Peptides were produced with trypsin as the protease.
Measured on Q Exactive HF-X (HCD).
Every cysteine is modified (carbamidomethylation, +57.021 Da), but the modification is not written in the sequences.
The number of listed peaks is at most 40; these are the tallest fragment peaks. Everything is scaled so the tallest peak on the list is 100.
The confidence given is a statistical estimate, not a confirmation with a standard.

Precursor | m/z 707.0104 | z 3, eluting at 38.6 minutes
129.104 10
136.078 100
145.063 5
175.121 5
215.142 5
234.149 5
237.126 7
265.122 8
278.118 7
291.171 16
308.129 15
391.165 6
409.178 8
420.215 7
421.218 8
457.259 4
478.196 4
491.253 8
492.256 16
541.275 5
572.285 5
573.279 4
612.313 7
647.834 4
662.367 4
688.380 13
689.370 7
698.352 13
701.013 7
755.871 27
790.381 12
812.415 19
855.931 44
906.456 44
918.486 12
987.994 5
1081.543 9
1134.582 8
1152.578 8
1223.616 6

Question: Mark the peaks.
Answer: [(175.121, "y(1) +R"), (790.381, "y(7)"), (918.486, "y(8) +K"), (1081.543, "y(9) +Y"), (541.275, "y(9)^2"), (1152.578, "y(10) +A"), (1223.616, "y(11) +A"), (612.313, "y(11)^2"), (647.834, "y(12)^2 +A"), (698.352, "y(13)^2 +T"), (755.871, "y(14)^2 +D"), (812.415, "y(15)^2 +I"), (855.931, "y(16)^2 +S"), (906.456, "y(17)^2 +T"), (987.994, "y(18)^2 +Y"), (145.063, "b(2) +SG"), (308.129, "b(3) +Y"), (409.178, "b(4) +T"), (391.165, "b(4)-H2O"), (478.196, "b(5)-H2O"), (701.013, "precursor-H2O^3"), (237.126, "YT-CO internal"), (265.122, "YT internal"), (136.078, "immonium Y")]

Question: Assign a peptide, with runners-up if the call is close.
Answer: SGYTSIDTAAAYKNEESVGR
Est. probability: 0.99
Next best: n/a

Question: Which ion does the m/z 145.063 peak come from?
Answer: The peak at m/z 145.063 comes from b(2), that is, the first 2 residues (SG), charge 1+.

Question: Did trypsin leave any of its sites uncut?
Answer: 1, C-terminal to K13.

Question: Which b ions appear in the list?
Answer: b2, b3 and b4.